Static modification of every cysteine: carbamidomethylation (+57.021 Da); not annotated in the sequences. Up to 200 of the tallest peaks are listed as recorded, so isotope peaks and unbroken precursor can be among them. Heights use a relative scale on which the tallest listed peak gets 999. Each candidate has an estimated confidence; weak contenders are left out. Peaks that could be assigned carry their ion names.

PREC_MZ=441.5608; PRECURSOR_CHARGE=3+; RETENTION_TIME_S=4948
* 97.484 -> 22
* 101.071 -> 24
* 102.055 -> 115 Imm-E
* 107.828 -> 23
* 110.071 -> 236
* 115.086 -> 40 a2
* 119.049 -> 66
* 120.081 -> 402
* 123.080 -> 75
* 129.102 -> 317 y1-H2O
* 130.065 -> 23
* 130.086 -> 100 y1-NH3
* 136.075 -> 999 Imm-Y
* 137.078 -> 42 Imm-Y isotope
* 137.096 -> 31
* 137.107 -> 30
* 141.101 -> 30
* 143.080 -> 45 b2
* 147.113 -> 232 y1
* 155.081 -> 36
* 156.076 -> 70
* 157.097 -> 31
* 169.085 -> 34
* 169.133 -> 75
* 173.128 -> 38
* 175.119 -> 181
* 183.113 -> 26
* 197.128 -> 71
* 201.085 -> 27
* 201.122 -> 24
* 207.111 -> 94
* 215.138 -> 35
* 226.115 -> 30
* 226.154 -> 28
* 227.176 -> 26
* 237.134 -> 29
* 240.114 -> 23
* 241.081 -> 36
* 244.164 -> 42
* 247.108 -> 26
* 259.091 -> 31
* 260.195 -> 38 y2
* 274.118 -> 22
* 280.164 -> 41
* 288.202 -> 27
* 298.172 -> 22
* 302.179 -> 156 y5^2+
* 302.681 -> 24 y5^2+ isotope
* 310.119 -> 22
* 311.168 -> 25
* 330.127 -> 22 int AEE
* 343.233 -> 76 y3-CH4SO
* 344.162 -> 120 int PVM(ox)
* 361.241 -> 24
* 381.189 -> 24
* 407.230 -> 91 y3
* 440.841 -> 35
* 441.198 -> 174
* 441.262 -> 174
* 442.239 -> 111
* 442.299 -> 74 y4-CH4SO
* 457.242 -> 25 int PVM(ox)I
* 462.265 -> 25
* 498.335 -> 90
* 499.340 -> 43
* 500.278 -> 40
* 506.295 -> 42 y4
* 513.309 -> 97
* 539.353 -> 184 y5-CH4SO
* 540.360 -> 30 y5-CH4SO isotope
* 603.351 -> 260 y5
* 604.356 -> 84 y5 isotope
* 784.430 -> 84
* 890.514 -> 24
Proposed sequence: AAEEVGYPVM(ox)IK [99%]
Modified residues: oxidation on M10; Bond coverage: 6 of 11; Protein match: Acetyl-CoA carboxylase 1 (Acaca, Q5SWU9); Residues: 299-310; Order not fixed by the main ion series: E3-Y7

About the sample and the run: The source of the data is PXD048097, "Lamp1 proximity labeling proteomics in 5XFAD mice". This sample is of Mus musculus origin. Peptides were generated by digestion with trypsin. Instrument: Q Exactive; fragmentation: HCD.